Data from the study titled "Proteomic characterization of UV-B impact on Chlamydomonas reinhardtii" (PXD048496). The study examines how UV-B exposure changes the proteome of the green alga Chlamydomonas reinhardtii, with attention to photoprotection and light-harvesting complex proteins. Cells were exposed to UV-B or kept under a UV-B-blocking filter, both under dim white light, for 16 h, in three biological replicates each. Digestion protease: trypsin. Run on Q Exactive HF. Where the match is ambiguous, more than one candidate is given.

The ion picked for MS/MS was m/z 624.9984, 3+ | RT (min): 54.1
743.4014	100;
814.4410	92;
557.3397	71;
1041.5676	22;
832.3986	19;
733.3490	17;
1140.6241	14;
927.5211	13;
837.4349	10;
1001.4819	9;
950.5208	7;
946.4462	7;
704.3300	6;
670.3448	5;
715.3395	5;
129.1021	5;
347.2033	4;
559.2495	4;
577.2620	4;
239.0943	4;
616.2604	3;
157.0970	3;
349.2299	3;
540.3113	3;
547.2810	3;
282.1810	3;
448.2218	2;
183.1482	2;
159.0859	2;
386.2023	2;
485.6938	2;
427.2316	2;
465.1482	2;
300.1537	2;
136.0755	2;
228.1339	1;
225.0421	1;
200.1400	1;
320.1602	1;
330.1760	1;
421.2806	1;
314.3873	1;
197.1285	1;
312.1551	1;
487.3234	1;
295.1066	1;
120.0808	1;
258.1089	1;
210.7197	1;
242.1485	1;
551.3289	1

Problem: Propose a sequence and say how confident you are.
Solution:
#1 GVEGAYGVVNLAGEPIATR [99%]

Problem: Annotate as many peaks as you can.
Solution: 129.10 is a2, 136.08 is imm Y, 157.10 is b2, 200.14 is internal NL-CO, 228.13 is internal NL, 242.15 is internal LAG, 258.11 is internal EGA, 282.18 is internal PIA, 320.16 is internal YGV, 330.18 is y3-NH3, 347.20 is y3, 540.31 is y5-NH3, 557.34 is y5, 559.25 is b6-H2O, 577.26 is b6, 715.34 is b8-H2O, 733.35 is b8, 743.40 is y7, 814.44 is y8, 927.52 is y9, 1041.57 is y10, 1140.62 is y11

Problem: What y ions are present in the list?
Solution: y3, y5, y7, y8, y9, y10 and y11.

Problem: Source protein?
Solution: Uncharacterized protein (CHLRE_05g233305v5, A0A2K3DRU1), residues 144 to 162.

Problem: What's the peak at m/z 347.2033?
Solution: The m/z 347.2033 peak is y3, meaning the last 3 residues (ATR), charge 1+.

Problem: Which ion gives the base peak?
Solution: The annotation at m/z 743.4014 is y7, which stands for the last 7 residues (GEPIATR), charge 1+.